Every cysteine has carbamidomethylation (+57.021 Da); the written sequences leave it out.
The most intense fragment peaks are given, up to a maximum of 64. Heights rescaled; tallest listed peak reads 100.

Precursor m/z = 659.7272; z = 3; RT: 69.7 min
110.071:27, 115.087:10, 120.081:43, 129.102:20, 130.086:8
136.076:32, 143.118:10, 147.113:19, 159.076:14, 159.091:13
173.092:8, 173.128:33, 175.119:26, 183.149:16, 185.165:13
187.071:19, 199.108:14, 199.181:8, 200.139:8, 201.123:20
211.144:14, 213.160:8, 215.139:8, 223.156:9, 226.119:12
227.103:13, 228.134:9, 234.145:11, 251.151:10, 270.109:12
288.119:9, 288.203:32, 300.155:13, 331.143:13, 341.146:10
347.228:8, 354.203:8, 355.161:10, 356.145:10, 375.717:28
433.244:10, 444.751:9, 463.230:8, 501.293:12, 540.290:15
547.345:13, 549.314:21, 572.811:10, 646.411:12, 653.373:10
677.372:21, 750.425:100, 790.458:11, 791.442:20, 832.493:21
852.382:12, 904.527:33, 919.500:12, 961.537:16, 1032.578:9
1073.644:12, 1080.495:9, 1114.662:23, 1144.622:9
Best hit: GELLIHQLPLIPLHDLR (0.99)
Molecular formula: C92H153N25O23 | Error: +1.3 ppm | Matched intensity: 38% | Species: Dehalobacter restrictus | Order not fixed by the main ion series: G1-E2, L4-Q7, H14-D15
Interpreted peaks:
- 750.425: y6
- 904.527: b8
- 288.203: y2
- 375.717: y6^2
- 110.071: imm(H)
- 175.119: y1
- 1114.662: b10
- 791.442: b7
- 187.071: b2
- 540.290: y4
- 159.076: a2
- 300.155: b3
- 501.293: b9^2
- 1073.644: y9
- 653.373: y5
- 463.230: internal PLHD
Another precursor seems to contribute: DATAEWVSIISK [z=2] - y1 147.113, y2 234.145, b3 288.119, y3 347.228, y5 547.345, y6 646.411, y7 832.493, y8 961.537, y9 1032.578

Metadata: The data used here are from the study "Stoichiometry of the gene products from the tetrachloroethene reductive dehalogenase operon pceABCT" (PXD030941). Sample species: Dehalobacter restrictus. Proteins were digested with trypsin. The spectra come from Orbitrap Exploris 480, and fragmentation was by HCD.